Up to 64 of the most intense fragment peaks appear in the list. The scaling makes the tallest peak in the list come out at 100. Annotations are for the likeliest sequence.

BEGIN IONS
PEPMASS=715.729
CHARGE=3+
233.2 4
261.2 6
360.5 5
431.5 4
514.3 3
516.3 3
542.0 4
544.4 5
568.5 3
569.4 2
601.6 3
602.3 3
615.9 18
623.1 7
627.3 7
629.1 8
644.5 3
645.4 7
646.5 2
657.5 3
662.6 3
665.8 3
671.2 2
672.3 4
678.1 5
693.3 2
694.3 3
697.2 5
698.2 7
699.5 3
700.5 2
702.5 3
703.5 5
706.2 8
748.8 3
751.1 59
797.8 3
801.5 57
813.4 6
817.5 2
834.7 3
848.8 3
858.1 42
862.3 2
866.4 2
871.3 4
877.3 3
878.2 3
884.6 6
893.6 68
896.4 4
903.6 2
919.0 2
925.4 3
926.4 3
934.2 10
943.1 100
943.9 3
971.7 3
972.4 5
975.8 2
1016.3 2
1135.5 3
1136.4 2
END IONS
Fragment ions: {"y(14)^2": 751.1, "y(15)^2": 801.5, "y(16)^2": 858.1, "y(17)^2": 893.6, "y(18)^2": 943.1, "b(2)": 261.2, "b(5)": 544.4, "b(6)": 645.4, "b(7)": 702.5, "y(18)-18^2": 934.2, "a(2)": 233.2, "b(6)+i": 646.5}
Assignment: LFVALTGIQYAGSHLQEVAK
Match probability: 0.90
Mods: none | Molecular formula: C99H157N25O28 | Calculated mass: 2144.1630 Da | Explained intensity: 64% | Protein: Very long-chain specific acyl-CoA dehydrogenase, mitochondrial (BEMITA_LOCUS10862, A0A9P0ADV2) | Protein positions: 457-476 | Neutral mass: 2144.165 Da | Residues whose order the peaks leave open: L1-F2, I8-K20

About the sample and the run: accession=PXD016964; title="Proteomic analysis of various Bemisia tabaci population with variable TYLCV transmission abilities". Species sampled: Bemisia tabaci. Sample conditions: material: whole adult insects; medium: cotton seedlings. Digest: trypsin. The data come from LTQ Orbitrap Velos. Low-resolution MS/MS; allow 0.5 m/z on fragment masses.